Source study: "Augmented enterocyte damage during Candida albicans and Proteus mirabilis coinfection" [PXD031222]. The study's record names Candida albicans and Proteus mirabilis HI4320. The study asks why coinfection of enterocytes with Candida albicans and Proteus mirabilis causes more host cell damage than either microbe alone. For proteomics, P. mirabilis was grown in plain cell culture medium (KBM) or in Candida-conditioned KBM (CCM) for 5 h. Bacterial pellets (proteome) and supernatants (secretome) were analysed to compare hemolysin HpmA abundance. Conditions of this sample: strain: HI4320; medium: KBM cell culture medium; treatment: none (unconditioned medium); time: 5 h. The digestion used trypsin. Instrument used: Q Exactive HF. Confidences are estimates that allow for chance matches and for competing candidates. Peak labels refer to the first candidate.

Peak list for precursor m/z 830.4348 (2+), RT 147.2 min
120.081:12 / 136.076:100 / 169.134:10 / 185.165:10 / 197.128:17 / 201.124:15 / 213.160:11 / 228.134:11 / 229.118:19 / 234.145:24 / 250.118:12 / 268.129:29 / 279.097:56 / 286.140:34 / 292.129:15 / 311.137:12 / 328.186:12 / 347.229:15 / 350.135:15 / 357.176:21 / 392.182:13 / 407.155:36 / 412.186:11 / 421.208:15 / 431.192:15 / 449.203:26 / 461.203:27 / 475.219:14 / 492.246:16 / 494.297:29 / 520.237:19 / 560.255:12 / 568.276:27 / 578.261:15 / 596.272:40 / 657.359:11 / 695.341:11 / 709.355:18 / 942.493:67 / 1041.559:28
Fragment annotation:
234.145: y2
347.229: y3
494.297: y4
657.359: y5
942.493: y8
1041.559: y9
292.129: b3
407.155: b4
520.237: b5
492.246: a5
268.129: int(PST-H2O)
286.140: int(PST)
328.186: int(DLV)
350.135: int(AYD)
392.182: int(YDL)
412.186: int(TYF)
449.203: int(PSTY)
596.272: int(PSTYF)
709.355: int(PSTYFI)
120.081: imm. F
136.076: imm. Y
Shortlist:
1. GAYDLVVPSTYFISK, probability 0.99
PTMs: none
Protein match: Putrescine-binding periplasmic protein (potD, B4EYH9)
Residues: 74-88
Specificity: one end was not made by the enzyme